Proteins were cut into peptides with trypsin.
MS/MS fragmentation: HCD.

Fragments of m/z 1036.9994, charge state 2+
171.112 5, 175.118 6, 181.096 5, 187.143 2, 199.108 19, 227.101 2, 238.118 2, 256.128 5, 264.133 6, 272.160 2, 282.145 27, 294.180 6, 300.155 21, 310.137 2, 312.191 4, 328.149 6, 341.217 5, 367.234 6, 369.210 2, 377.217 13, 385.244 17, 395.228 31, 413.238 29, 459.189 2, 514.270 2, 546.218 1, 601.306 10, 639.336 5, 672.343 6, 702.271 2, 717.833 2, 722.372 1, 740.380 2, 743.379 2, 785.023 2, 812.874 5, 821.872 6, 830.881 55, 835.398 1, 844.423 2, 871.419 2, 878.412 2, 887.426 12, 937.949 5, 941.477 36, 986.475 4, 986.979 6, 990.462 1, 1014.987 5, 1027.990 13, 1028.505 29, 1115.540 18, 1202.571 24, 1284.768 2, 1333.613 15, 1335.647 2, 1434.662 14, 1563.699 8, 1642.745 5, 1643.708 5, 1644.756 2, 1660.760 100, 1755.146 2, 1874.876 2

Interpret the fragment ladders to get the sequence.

The neutral mass of the precursor (m/z 1036.9994, 2+) is 2071.984 Da.

y ions in order from the C-terminus, measured from water plus a proton (19.018):
y1 175.118: +156.100 = R
y(n) 514.270: +339.152 = residues not identified by this step
y(n) 601.306: +87.036 = S
y(n) 672.343: +71.037 = A
y(n) 743.379: +71.036 = A
y(n) 844.423: +101.044 = T
y(n) 941.477: +97.054 = P
y(n) 1028.505: +87.028 = S
y(n) 1115.540: +87.035 = S
y(n) 1202.571: +87.031 = S
y(n) 1333.613: +131.042 = M
y(n) 1434.662: +101.049 = T
y(n) 1563.699: +129.037 = E
y(n) 1874.876: +311.177 = residues not identified by this step
Mass difference, last y ion to MH+: 198.12 = a gap consistent with P + T

Reading from the N-terminal end, the b series starts at a proton (1.007):
b2 199.108: +198.101 = a gap consistent with P + T
b3 300.155: +101.047 = T
b4 413.238: +113.083 = L/I
b6 639.336: +226.098 = a gap consistent with E + P
b7 740.380: +101.044 = T
b8 871.419: +131.039 = M
b(n) 1660.760: +789.341 = residues not identified by this step
Remainder from the last b ion to MH+ minus water: 394.22 = residues not identified by this step

From b 413.238, y 1563.699 and the neutral mass: 97.06 = P
From b 1660.760, y 514.270 and the neutral mass: 101.03 = T
From b 1660.760, y 175.118 and the neutral mass: 238.12 = a gap consistent with H + T

The steps fix <198.101>TLPETMSSSPTAAST<238.12>R, where a mass stands for residues that they leave open. Any L could be I.

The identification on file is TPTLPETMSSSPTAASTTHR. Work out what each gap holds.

Gap 198.101 -> TP (198.100)
Gap 238.12 -> TH (238.107)
Whole peptide: calculated 2071.984 Da, measured 2071.984.

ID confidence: 99%
Ions assigned: b17 at 1660.760 | y16^2+ at 830.881 | y9 at 941.477 | b4-H2O at 395.228 | y10 at 1028.505 | b4 at 413.238 | b3-H2O at 282.145 | y12 at 1202.571 | b3 at 300.155 | b2 at 199.108 | y11 at 1115.540 | a4 at 385.244 | y13 at 1333.613 | y14 at 1434.662 | precursor-H2O^2+ at 1027.990 | y17^2+ at 887.426 | y5 at 601.306 | y15 at 1563.699 | internal PET at 328.149 | y16-H2O^2+ at 821.872 | y1 at 175.118 | y6 at 672.343 | internal PTL-H2O at 294.180 | y19^2+ M+1 at 986.979 | a2 at 171.112 | b6 at 639.336 | b2-H2O at 181.096 | b17-H2O at 1642.745 | y18^2+ at 937.949 | y19^2+ at 986.475 | internal PTL at 312.191 | internal PE at 227.101 | y14^2+ at 717.833 | y18 at 1874.876 | b8 at 871.419 | y7 at 743.379 | y17-H2O^2+ at 878.412 | y8 at 844.423 | b7 at 740.380 | y4 at 514.270 | a3 at 272.160 | internal PET-H2O at 310.137 | internal PETM at 459.189 | internal PETMS at 546.218 | b7-H2O at 722.372